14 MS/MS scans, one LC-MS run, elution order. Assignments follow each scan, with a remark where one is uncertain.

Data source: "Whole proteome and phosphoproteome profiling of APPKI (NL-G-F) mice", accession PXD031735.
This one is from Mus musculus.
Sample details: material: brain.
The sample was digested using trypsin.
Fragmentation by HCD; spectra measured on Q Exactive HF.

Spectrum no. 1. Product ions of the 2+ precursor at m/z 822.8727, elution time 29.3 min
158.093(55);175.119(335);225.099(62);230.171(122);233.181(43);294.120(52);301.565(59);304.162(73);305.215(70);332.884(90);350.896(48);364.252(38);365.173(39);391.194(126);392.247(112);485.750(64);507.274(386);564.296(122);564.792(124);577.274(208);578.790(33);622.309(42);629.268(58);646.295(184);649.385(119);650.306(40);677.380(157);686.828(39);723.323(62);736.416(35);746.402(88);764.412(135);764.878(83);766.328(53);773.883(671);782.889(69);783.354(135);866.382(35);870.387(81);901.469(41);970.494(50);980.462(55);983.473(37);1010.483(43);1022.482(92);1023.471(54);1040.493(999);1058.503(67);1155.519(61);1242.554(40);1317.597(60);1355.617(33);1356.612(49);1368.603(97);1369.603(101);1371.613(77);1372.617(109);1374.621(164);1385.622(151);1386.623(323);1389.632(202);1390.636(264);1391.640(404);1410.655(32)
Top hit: [TMTpro]-S[Phospho]N[Deamidated]GLSHSWSER
Estimated confidence: favoured, 65%
Not ruled out: -
Measured neutral mass: 1643.731 Da
Fragment assignments: 158.093 y1-NH3, 175.119 y1, 225.099 internal SH, 304.162 y2, 305.215 intact tag, 391.194 y3, 485.750 b7-H3PO4(2+), 577.274 y4, 578.790 b8-H3PO4(2+), 622.309 b9-H3PO4(2+), 646.295 y5-H2O, 686.828 b10-H3PO4(2+), 746.402 b5-H3PO4, 773.883 prec-H3PO4(2+), 783.354 y6-H2O, 870.387 y7-H2O, 970.494 b7-H3PO4, 983.473 y8-H2O, 1040.493 y9-H2O, 1058.503 y9, 1155.519 y10-H2O

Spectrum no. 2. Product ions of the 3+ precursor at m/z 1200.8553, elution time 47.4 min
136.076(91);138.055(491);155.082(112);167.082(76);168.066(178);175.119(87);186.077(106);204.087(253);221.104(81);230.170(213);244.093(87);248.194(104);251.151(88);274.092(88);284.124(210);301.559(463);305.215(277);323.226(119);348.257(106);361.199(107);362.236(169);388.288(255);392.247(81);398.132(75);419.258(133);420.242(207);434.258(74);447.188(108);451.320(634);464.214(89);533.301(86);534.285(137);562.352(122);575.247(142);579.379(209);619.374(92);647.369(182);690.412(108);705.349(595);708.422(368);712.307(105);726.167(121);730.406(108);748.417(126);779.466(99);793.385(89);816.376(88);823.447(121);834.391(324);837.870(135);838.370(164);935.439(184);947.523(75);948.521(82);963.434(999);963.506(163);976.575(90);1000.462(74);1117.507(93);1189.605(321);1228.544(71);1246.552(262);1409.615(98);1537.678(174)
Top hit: [TMTpro]-GGGGGDEEPGEYQHIQTES[Phospho]PES[Phospho]ADEQK[TMTpro] selected as M+1
Estimated confidence: favoured, 80%
Not ruled out: [TMTpro]-GGGGGDEEPGEYQHIQT[Phospho]ESPES[Phospho]ADEQK[TMTpro] selected as M+1 (outside chance, 15%)
Measured neutral mass: 3599.544 Da (M+1 peak)
Fragment assignments (first sequence): 136.076 Imm-Y, 155.082 internal PG, 251.151 internal HI, 284.124 internal EPG, 305.215 intact tag, 362.236 b1, 419.258 b2, 447.188 internal PGEY, 451.320 y1, 533.301 b4, 562.352 y2-NH3, 575.247 internal PGEYQ, 579.379 y2, 690.412 y3-H2O, 705.349 b6, 708.422 y3, 712.307 internal PGEYQH, 816.376 b7-H2O, 823.447 y4, 834.391 b7, 837.870 b14(2+), 838.370 b14(2+) 13C, 935.439 a8, 963.434 b8, 963.506 y6-H3PO4, 1117.507 b10, 1189.605 y8-H3PO4, 1228.544 b11-H2O, 1246.552 b11, 1409.615 b12, 1537.678 b13

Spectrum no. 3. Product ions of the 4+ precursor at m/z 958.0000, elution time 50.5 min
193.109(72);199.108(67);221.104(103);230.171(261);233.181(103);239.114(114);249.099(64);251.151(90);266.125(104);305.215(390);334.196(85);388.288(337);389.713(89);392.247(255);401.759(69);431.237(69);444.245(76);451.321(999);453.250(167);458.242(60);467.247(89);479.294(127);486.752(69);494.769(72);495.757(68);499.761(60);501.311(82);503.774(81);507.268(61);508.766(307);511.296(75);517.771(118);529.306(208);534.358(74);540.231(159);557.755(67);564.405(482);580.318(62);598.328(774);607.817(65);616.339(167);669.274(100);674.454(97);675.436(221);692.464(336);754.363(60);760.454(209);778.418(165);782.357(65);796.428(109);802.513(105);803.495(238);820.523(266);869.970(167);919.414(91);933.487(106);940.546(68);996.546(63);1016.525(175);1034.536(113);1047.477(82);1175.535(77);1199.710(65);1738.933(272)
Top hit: [TMTpro]-SHSPT[Phospho]HTPTPETK[TMTpro]PPTEDELHQQIK[TMTpro] selected as M+1
Estimated confidence: favoured, 75%
Not ruled out: [TMTpro]-SHS[Phospho]PTHTPTPETK[TMTpro]PPTEDELHQQIK[TMTpro] selected as M+1 (outside chance, 15%); [TMTpro]-SHSPTHT[Phospho]PTPETK[TMTpro]PPTEDELHQQIK[TMTpro] selected as M+1 (outside chance, 5%)
Measured neutral mass: 3827.971 Da (M+1 peak)
Fragment assignments (first sequence): 199.108 internal TP, 221.104 internal HT-H2O, 239.114 internal HT, 251.151 internal LH, 266.125 internal HQ, 305.215 intact tag, 392.247 b1, 451.321 y1, 467.247 b6-H3PO4(2+), 479.294 y5(2+), 501.311 a2, 507.268 internal LHQQ, 511.296 b2-H2O, 517.771 b7-H3PO4(2+), 529.306 b2, 534.358 internal TK[TMTpro], 540.231 internal PPTED, 557.755 b7-H2O(2+), 564.405 y2, 580.318 y12(3+), 598.328 b3-H2O, 616.339 b3, 669.274 internal PPTEDE, 674.454 y3-H2O, 675.436 y3-NH3, 692.464 y3, 760.454 internal PETK[TMTpro], 796.428 b5-H3PO4, 802.513 y4-H2O, 803.495 y4-NH3, 820.523 y4, 869.970 y12(2+), 933.487 b6-H3PO4, 940.546 y5-NH3, 996.546 b13-H3PO4(2+), 1034.536 b7-H3PO4, 1199.710 y7, 1738.933 y12

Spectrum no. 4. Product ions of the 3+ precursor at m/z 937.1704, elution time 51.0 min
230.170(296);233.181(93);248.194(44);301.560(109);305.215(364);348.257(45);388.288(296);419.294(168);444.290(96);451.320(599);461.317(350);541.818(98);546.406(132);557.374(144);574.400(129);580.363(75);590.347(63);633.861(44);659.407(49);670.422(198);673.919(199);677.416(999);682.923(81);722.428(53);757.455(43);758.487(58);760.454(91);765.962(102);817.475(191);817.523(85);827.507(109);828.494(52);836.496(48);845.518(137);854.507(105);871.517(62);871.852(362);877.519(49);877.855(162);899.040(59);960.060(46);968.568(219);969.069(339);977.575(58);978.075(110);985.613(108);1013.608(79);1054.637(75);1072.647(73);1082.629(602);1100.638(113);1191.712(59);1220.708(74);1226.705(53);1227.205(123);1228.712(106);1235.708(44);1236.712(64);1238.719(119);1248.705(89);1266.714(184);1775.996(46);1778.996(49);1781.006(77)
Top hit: [TMTpro]-RLPSSPAS[Phospho]PSPK[TMTpro]GT[Phospho]PEK[TMTpro] selected as M+1
Estimated confidence: secure, 98%
Not ruled out: -
Theoretical neutral mass: 2807.4805 Da | Bond coverage: 8 of 16 | Measured neutral mass: 2808.489 Da (M+1 peak)
Fragment assignments: 305.215 intact tag, 451.320 y1, 461.317 b1, 541.818 b8-H3PO4(2+), 546.406 a2, 557.374 b2-NH3, 574.400 b2, 580.363 y2, 590.347 b9-H3PO4(2+), 633.861 b10-H3PO4(2+), 659.407 y3-H2O, 673.919 y7-H3PO4(2+), 677.416 y3, 758.487 b4, 760.454 y4-H3PO4, 765.962 y9-H3PO4(2+), 817.475 y5-H3PO4, 817.523 a5, 827.507 b5-H2O, 828.494 b5-NH3, 845.518 b5, 985.613 a7, 1013.608 b7, 1082.629 b8-H3PO4, 1266.714 b10-H3PO4

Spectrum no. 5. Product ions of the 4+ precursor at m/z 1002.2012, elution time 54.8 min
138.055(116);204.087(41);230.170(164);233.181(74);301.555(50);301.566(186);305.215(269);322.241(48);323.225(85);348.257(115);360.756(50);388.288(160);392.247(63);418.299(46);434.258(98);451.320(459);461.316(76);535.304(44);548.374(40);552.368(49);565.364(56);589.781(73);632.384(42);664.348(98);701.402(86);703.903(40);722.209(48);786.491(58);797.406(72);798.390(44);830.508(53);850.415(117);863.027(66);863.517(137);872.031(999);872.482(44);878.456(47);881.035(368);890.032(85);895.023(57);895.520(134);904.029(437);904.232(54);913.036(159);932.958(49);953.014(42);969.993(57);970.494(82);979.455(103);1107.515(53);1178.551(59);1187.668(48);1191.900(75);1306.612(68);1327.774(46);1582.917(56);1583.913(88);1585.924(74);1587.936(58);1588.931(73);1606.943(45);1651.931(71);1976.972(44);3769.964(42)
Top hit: [TMTpro]-ETEGEEQAQYM[Oxidation]HVGSC[Carbamidomethyl]QHLS[Phospho]S[Phospho]SAEELRK[TMTpro] selected as M+1
Estimated confidence: outside chance, 15%
Not ruled out: [TMTpro]-ETEGEEQAQYM[Oxidation]HVGS[Phospho]C[Carbamidomethyl]QHLS[Phospho]SSAEELRK[TMTpro] selected as M+1 (outside chance, 10%); [TMTpro]-ETEGEEQAQYM[Oxidation]HVGSC[Carbamidomethyl]QHLSS[Phospho]S[Phospho]AEELRK[TMTpro] selected as M+1 (outside chance, 10%); [TMTpro]-ETEGEEQAQYM[Oxidation]HVGS[Phospho]C[Carbamidomethyl]QHLSS[Phospho]SAEELRK[TMTpro] selected as M+1 (outside chance, 10%)
Measured neutral mass: 4004.776 Da (M+1 peak)
Fragment assignments (first sequence): 305.215 intact tag, 360.756 y3(2+), 434.258 b1, 451.320 y1, 535.304 b2, 664.348 b3, 850.415 b5, 979.455 b6, 1107.515 b7, 1178.551 b8, 1306.612 b9

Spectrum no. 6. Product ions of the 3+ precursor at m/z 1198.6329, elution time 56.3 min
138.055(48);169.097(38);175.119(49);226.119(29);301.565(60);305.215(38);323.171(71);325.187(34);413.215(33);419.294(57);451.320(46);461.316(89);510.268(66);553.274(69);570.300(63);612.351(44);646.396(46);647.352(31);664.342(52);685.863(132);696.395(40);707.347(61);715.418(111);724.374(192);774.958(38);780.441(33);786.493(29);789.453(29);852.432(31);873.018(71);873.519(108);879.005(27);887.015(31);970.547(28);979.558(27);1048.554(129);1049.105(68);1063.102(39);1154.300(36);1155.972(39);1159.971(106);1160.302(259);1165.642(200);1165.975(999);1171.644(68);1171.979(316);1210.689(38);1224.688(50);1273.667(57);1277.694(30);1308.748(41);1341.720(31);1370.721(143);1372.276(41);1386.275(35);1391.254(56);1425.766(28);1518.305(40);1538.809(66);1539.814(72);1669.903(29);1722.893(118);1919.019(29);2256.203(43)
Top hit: [TMTpro]-RANS[Phospho]VQAARPAPAPVPSPAPPQPVQPGPPGGSR selected as M+1
Estimated confidence: probable, 85%
Not ruled out: -
Theoretical neutral mass: 3591.8748 Da | Bond coverage: 12 of 32 | Measured neutral mass: 3592.877 Da (M+1 peak)
Fragment assignments: 175.119 y1, 305.215 intact tag, 323.171 internal PPQ, 325.187 internal QPV, 461.316 b1, 553.274 y6-NH3, 570.300 y6, 646.396 b3, 647.352 internal PPQPVQ, 685.863 y14(2+), 707.347 y8-NH3, 715.418 b4-H3PO4, 724.374 y8, 852.432 y9, 887.015 b15-H3PO4(2+), 1048.554 y11, 1063.102 b19-H3PO4(2+), 1165.642 prec-H3PO4(3+), 1165.975 prec-H3PO4(3+) 13C, 1273.667 y13, 1370.721 y14, 1386.275 b25-H3PO4(2+), 1538.809 y16, 1539.814 y16 13C, 1722.893 y18, 1919.019 y20

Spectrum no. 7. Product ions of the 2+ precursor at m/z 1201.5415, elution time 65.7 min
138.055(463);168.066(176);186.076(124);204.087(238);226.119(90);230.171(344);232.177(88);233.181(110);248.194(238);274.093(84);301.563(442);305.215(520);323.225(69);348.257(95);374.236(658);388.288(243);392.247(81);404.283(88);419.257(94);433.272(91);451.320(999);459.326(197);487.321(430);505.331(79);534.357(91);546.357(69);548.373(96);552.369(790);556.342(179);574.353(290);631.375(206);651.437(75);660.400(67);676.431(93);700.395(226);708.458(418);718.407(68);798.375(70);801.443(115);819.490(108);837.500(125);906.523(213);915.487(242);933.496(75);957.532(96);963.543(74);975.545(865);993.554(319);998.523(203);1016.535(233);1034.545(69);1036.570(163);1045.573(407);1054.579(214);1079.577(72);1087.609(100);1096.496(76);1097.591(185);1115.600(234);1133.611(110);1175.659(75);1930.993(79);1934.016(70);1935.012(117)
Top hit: [TMTpro]-SLS[Phospho]GSTNTVS[Phospho]S[Phospho]EGVTK[TMTpro]
Estimated confidence: favoured, 65%
Not ruled out: [TMTpro]-SLS[Phospho]GSTNT[Phospho]VSS[Phospho]EGVTK[TMTpro] (outside chance, 15%); [TMTpro]-S[Phospho]LSGSTNTVS[Phospho]S[Phospho]EGVTK[TMTpro] (outside chance, 10%)
Measured neutral mass: 2401.068 Da
Fragment assignments (first sequence): 305.215 intact tag, 392.247 b1, 451.320 y1, 487.321 b2-H2O, 505.331 b2, 534.357 y2-H2O, 552.369 y2, 574.353 b3-H3PO4, 631.375 b4-H3PO4, 651.437 y3, 708.458 y4, 718.407 b5-H3PO4, 798.375 b5-H2O, 819.490 y5-H2O, 837.500 y5, 906.523 y6-H3PO4, 933.496 b7-H3PO4, 1034.545 b8-H3PO4, 1133.611 b9-H3PO4

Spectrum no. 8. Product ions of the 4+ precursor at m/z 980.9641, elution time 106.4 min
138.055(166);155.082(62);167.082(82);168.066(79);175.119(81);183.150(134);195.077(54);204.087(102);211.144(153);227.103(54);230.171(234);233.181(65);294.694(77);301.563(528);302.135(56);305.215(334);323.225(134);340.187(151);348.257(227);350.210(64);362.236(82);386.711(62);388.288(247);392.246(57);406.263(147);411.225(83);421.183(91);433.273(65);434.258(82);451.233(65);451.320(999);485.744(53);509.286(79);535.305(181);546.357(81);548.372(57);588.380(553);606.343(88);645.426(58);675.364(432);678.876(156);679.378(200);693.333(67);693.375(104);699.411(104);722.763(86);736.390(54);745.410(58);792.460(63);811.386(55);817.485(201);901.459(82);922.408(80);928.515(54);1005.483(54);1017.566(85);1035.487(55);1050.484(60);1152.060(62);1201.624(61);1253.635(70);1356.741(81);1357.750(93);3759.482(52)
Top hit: [TMTpro]-TEAS[Phospho]PESM[Oxidation]LS[Phospho]PSHGSNLIEDPLEAETQHK[TMTpro] selected as M+2
Estimated confidence: uncertain, 50%
Not ruled out: [TMTpro]-TEAS[Phospho]PES[Phospho]M[Oxidation]LSPSHGSNLIEDPLEAETQHK[TMTpro] selected as M+2 (outside chance, 20%); [TMTpro]-TEAS[Phospho]PESM[Oxidation]LSPS[Phospho]HGSNLIEDPLEAETQHK[TMTpro] selected as M+2 (outside chance, 10%); [TMTpro]-TEAS[Phospho]PESM[Oxidation]LSPSHGS[Phospho]NLIEDPLEAETQHK[TMTpro] selected as M+2 (outside chance, 10%)
Measured neutral mass: 3919.827 Da (M+2 peak)
Fragment assignments (first sequence): 183.150 internal PL-CO, 211.144 internal PL, 227.103 internal PE, 294.694 y2(2+), 302.135 internal AET, 305.215 intact tag, 340.187 internal PLE, 350.210 y3-NH3(2+), 406.263 b1, 411.225 internal PLEA, 451.320 y1, 509.286 y6(2+), 535.305 b2, 588.380 y2, 606.343 b3, 675.364 b4-H3PO4, 678.876 y9(2+), 679.378 y9(2+) 13C, 699.411 y3-NH3, 736.390 y10(2+), 817.485 y4, 901.459 b6-H3PO4, 928.515 y5-H2O, 1017.566 y6, 1356.741 y9, 1357.750 y9 13C

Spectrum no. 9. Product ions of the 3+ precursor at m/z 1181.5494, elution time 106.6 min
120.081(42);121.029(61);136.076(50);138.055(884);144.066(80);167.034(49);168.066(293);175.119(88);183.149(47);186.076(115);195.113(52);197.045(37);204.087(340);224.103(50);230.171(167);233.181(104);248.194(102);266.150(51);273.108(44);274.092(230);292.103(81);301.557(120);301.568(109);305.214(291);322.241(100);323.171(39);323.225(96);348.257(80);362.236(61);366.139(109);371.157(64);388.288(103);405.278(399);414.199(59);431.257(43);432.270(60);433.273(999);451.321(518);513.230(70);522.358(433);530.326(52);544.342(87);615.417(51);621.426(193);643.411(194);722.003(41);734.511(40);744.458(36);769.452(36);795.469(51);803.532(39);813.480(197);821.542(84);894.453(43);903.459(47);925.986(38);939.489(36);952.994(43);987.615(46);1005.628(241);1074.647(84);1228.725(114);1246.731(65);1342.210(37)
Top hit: [TMTpro]-QPLTS[Phospho]PGS[Phospho]VSS[Phospho]SRDSSVPGS[Phospho]PSSIVAK[TMTpro]
Estimated confidence: outside chance, 15%
Not ruled out: [TMTpro]-QPLTS[Phospho]PGS[Phospho]VS[Phospho]SSRDSSVPGS[Phospho]PSSIVAK[TMTpro] (outside chance, 15%); [TMTpro]-QPLTS[Phospho]PGSVS[Phospho]S[Phospho]SRDSSVPGS[Phospho]PSSIVAK[TMTpro] (outside chance, 10%); [TMTpro]-QPLTS[Phospho]PGS[Phospho]VSS[Phospho]SRDSS[Phospho]VPGSPSSIVAK[TMTpro] (outside chance, 5%)
Measured neutral mass: 3541.626 Da
Fragment assignments (first sequence): 305.214 intact tag, 405.278 a1, 433.273 b1, 451.321 y1, 522.358 y2, 530.326 b2, 615.417 a3, 621.426 y3, 643.411 b3, 734.511 y4, 744.458 b4, 803.532 y5-H2O, 813.480 b5-H3PO4, 821.542 y5, 987.615 y7-H2O, 1005.628 y7, 1074.647 y8-H3PO4, 1228.725 y10-H3PO4

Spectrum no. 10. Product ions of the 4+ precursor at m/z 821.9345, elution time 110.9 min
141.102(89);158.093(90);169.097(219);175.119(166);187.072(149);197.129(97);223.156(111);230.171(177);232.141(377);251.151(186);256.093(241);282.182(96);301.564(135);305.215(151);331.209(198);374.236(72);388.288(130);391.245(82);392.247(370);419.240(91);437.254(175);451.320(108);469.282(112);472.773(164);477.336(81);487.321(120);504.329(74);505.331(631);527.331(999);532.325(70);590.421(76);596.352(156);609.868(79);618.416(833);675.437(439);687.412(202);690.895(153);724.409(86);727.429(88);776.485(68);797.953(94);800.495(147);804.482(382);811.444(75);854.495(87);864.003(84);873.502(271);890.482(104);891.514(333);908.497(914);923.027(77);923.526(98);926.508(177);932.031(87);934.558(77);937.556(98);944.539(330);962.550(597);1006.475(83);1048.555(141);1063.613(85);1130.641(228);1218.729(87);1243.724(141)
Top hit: [TMTpro]-SLLGESAPALHLNK[TMTpro]GT[Phospho]PSQS[Phospho]PVVGR selected as M+1
Estimated confidence: secure, 98%
Not ruled out: -
Theoretical neutral mass: 3282.7024 Da | Bond coverage: 15 of 24 | Measured neutral mass: 3283.709 Da (M+1 peak)
Fragment assignments: 141.102 internal AP-CO, 158.093 y1-NH3, 169.097 internal AP, 175.119 y1, 187.072 internal GE, 197.129 internal PV, 223.156 internal LH-CO, 232.141 y2, 251.151 internal LH, 282.182 internal PAL, 305.215 intact tag, 331.209 y3, 392.247 b1, 419.240 internal PALH, 477.336 a2, 487.321 b2-H2O, 505.331 b2, 527.331 y5, 532.325 internal PALHL, 590.421 a3, 596.352 y6-H3PO4, 618.416 b3, 675.437 b4, 690.895 b11(2+), 724.409 y7-H3PO4, 776.485 a5, 804.482 b5, 811.444 y8-H3PO4, 873.502 b6-H2O, 891.514 b6, 908.497 y9-H3PO4, 934.558 a7, 944.539 b7-H2O, 962.550 b7, 1006.475 y9, 1130.641 b9, 1243.724 b10

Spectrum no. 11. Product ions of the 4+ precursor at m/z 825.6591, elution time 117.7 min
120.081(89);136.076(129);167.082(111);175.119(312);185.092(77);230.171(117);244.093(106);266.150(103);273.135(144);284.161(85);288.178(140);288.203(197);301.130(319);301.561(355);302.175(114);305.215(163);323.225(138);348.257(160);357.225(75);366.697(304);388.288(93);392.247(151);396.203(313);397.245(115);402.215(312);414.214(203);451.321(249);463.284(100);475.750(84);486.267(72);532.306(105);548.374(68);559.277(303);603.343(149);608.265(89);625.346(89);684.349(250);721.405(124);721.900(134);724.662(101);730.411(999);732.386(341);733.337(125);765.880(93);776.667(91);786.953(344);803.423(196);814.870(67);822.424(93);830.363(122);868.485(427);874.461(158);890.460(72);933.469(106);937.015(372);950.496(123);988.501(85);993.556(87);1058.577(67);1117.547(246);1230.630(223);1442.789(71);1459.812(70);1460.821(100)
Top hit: [TMTpro]-SAS[Phospho]AEAANEIHYIPSVLIGGHGRES[Phospho]LR selected as M+1
Estimated confidence: secure, 98%
Not ruled out: -
Theoretical neutral mass: 3297.5869 Da | Bond coverage: 7 of 26 | Measured neutral mass: 3298.607 Da (M+1 peak)
Fragment assignments: 136.076 Imm-Y, 167.082 internal PS-H2O, 175.119 y1, 185.092 internal PS, 244.093 internal NE, 266.150 internal PSV-H2O, 273.135 internal HY-CO, 284.161 internal PSV, 288.203 y2, 301.130 internal HY, 305.215 intact tag, 357.225 y3-H3PO4, 392.247 b1, 397.245 internal IPSV, 414.214 internal IHY, 463.284 b2, 475.750 y9-H3PO4(2+), 486.267 y4-H3PO4, 532.306 b3-H3PO4, 603.343 b4-H3PO4, 684.349 b11-H3PO4(2+), 730.411 y14-H3PO4(2+), 732.386 b5-H3PO4, 733.337 b11(2+), 765.880 b12-H3PO4(2+), 786.953 y15-H3PO4(2+), 803.423 b6-H3PO4, 814.870 b12(2+), 822.424 b13-H3PO4(2+), 830.363 b5, 868.485 y16-H3PO4(2+), 874.461 b7-H3PO4, 937.015 y17-H3PO4(2+), 950.496 y9-H3PO4, 988.501 b8-H3PO4, 993.556 y18-H3PO4(2+), 1117.547 b9-H3PO4, 1230.630 b10-H3PO4, 1459.812 y14-H3PO4, 1460.821 y14-H3PO4 13C

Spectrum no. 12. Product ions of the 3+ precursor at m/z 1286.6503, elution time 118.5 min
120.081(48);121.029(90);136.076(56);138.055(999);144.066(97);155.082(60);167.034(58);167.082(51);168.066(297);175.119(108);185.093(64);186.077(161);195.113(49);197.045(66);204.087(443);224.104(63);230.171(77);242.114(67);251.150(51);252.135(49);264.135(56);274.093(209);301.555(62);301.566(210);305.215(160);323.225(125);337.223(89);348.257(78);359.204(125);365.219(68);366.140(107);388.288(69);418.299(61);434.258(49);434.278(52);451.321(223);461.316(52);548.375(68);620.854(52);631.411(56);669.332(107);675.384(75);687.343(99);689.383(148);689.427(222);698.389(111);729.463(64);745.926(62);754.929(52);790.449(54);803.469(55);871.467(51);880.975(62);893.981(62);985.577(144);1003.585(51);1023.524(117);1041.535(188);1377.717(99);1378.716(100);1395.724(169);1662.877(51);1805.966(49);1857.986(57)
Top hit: [TMTpro]-RLN[Deamidated]NLS[Phospho]PAS[Phospho]HLASSSPPPGLPSGLPSGLPSGSPSR selected as M+1
Estimated confidence: probable, 85%
Not ruled out: -
Theoretical neutral mass: 3855.8882 Da | Bond coverage: 10 of 34 | Measured neutral mass: 3856.929 Da (M+1 peak)
Fragment assignments: 175.119 y1, 224.104 internal PSG-H2O, 242.114 internal PSG, 252.135 y5(2+), 305.215 intact tag, 359.204 y3, 365.219 internal PPGL, 461.316 b1, 669.332 y7-H2O, 687.343 y7, 689.427 b3, 803.469 b4, 871.467 y19-H2O(2+), 985.577 b6-H3PO4, 1023.524 y11-H2O, 1041.535 y11, 1377.717 y15-H2O, 1378.716 y15-H2O 13C, 1395.724 y15, 1662.877 y18

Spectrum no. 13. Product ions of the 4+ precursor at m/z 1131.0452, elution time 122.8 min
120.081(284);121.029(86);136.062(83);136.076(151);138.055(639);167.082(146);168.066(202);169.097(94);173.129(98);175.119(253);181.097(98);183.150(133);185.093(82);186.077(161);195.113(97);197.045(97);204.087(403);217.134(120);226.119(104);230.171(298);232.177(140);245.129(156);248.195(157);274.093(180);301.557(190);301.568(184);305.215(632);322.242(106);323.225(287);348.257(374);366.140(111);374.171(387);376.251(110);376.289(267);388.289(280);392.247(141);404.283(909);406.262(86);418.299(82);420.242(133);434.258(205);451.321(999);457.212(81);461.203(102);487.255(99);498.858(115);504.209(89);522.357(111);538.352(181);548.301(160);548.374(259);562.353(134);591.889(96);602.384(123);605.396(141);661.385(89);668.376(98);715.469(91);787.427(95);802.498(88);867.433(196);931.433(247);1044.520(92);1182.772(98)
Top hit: none found
Measured neutral mass: 4520.152 Da

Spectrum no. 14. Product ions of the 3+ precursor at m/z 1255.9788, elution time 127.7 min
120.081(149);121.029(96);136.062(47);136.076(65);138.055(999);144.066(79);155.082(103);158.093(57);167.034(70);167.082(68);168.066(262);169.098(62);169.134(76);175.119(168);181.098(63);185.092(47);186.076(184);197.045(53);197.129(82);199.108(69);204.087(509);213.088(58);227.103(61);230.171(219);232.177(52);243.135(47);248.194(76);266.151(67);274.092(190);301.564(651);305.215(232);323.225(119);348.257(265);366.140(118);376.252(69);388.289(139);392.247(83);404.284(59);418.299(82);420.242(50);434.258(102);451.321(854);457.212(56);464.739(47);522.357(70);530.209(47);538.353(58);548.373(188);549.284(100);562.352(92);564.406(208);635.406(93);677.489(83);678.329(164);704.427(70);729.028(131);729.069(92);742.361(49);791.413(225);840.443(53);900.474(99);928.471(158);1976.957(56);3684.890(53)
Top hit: [TMTpro]-EDELHPELESLDGDLDPGLPS[Phospho]TEDVILK[TMTpro] selected as M+2
Estimated confidence: uncertain, 50%
Not ruled out: [TMTpro]-EDELHPELESLDGDLDPGLPST[Phospho]EDVILK[TMTpro] selected as M+2 (outside chance, 35%); [TMTpro]-EDELHPELES[Phospho]LDGDLDPGLPSTEDVILK[TMTpro] selected as M+2 (outside chance, 5%)
Measured neutral mass: 3764.915 Da (M+2 peak)
Fragment assignments (first sequence): 305.215 intact tag, 434.258 b1, 451.321 y1, 464.739 b5(2+), 549.284 b2, 564.406 y2, 677.489 y3, 678.329 b3, 742.361 b10(2+), 791.413 b4, 900.474 a5, 928.471 b5